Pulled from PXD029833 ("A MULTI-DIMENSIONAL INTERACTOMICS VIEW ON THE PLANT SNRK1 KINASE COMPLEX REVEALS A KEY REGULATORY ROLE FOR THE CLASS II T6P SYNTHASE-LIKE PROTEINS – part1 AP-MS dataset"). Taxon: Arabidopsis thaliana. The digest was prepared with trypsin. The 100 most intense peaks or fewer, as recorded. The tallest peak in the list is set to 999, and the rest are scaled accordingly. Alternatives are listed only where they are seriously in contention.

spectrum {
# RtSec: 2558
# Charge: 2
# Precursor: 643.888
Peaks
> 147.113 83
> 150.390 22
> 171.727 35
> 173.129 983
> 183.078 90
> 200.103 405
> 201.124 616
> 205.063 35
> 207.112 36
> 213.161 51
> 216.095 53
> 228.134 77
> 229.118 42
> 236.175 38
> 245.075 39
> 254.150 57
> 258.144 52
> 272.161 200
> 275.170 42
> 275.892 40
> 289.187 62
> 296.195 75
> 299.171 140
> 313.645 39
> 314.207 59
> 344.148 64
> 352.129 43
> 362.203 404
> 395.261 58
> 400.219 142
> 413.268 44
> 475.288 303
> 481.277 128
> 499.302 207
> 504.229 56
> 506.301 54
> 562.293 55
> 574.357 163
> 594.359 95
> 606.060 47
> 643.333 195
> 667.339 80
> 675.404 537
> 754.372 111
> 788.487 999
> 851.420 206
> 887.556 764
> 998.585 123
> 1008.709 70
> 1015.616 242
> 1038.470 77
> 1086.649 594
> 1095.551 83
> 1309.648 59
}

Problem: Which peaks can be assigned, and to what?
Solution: {"788.49": "y7", "173.13": "a2", "887.56": "y8", "201.12": "b2", "1086.65": "y10", "675.40": "y6", "200.10": "int AQ", "362.20": "y3", "475.29": "y4", "1015.62": "y9", "499.30": "y9-H2O++", "272.16": "b3", "574.36": "y5", "400.22": "b4", "299.17": "int AQV", "481.28": "b5-H2O", "998.59": "y9-NH3", "594.36": "b6-H2O", "147.11": "y1", "228.13": "int QV", "296.20": "int VLT-H2O", "314.21": "int VLT", "254.15": "b3-H2O", "258.14": "y2-NH3", "213.16": "int VL", "275.17": "y2"}

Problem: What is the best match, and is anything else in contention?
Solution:
- SIAQVLTVISQK 0.99
Probable co-eluting peptide: M[Oxidation]GFFLHSPFPSSEIYR (3+, m/z 644.31): b2 205.06, y5 667.34, y6 754.37, y7 851.42, y9 1095.55